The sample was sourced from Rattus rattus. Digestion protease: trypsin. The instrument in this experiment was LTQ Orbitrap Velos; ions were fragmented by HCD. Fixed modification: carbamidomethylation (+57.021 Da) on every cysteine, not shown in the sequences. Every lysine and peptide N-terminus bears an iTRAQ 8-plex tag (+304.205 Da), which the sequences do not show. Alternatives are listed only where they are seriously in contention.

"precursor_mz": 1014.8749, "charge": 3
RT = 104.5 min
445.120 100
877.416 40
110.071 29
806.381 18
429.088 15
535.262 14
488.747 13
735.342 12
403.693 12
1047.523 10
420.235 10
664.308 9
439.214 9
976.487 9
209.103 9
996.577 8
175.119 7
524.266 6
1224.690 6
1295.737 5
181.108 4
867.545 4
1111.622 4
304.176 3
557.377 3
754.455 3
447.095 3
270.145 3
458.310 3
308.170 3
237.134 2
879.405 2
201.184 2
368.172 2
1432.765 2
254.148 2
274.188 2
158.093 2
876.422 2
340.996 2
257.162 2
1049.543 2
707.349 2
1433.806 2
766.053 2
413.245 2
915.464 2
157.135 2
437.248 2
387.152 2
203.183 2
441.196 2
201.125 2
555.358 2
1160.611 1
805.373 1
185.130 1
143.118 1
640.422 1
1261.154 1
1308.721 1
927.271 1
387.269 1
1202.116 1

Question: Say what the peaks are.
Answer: {"175.119": "y1", "274.188": "y2", "387.269": "y3", "458.310": "y4", "557.377": "y5", "420.235": "b1", "535.262": "b2", "664.308": "b3", "735.342": "b4", "806.381": "b5", "877.416": "b6", "976.487": "b7", "1047.523": "b8", "1160.611": "b9", "158.093": "y1-NH3", "257.162": "y2-NH3", "640.422": "y6-CH4SO", "754.455": "y7-CH4SO", "867.545": "y8-CH4SO", "996.577": "y9-CH4SO", "1111.622": "y10-CH4SO", "1224.690": "y11-CH4SO", "1295.737": "y12-CH4SO", "707.349": "a4", "308.170": "internal VHA", "387.152": "internal DEAA", "437.248": "internal SLVH", "110.071": "immonium H"}

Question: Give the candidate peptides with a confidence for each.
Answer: DDEAAAVALSSLVHALDELNM(ox)VAIVR
Certainty: firm, 99%

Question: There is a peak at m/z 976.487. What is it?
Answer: At m/z 976.487: b7, corresponding to the first 7 residues (DDEAAAV), charge 1+.

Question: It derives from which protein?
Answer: X-ray repair cross complementing 5 (Xrcc5, A0ABK0LB79, Rattus norvegicus), residues 513 to 538 (other genes whose proteins hold it: 1).